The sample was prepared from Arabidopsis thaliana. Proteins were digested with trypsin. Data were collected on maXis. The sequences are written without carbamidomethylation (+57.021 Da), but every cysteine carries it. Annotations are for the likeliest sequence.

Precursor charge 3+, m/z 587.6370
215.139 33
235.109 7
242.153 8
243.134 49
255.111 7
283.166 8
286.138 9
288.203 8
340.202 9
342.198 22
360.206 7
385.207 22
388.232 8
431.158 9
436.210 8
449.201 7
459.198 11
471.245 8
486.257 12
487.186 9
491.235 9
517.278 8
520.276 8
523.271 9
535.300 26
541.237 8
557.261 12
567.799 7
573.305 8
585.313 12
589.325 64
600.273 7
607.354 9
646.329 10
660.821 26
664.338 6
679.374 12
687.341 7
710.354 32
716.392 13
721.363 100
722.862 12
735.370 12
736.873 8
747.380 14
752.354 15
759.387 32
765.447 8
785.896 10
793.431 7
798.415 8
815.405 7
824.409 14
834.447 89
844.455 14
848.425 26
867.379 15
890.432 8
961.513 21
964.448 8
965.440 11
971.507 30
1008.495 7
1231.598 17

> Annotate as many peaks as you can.
y3+ = 388.232, y4+ = 535.300, y5+ = 664.338, y6+ = 721.363, y7+ = 834.447, y8+ = 971.507, y8++ = 486.257, y11++ = 660.821, y12++ = 710.354, y14++ = 824.409, b2+ = 243.134, b3+ = 342.198, b12++ = 687.341, b13++ = 736.873, y5-H2O+ = 646.329, y14-H2O++ = 815.405, a2+ = 215.139, int VGE = 286.138, int EVVG = 385.207, int VGEY = 449.201

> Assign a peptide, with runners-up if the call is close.
LEVVGEYHLGEFVNR
Est. probability: 99%

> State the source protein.
DNA damage-binding protein 1a (DDB1A, Q9M0V3), residues 951 to 965 (not unique: other genes encoding it, 1).

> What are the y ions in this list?
y3, y4, y5, y6, y7, y8, y11, y12 and y14.

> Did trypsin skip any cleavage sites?
Zero missed sites.

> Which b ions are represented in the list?
b2, b3, b12 and b13.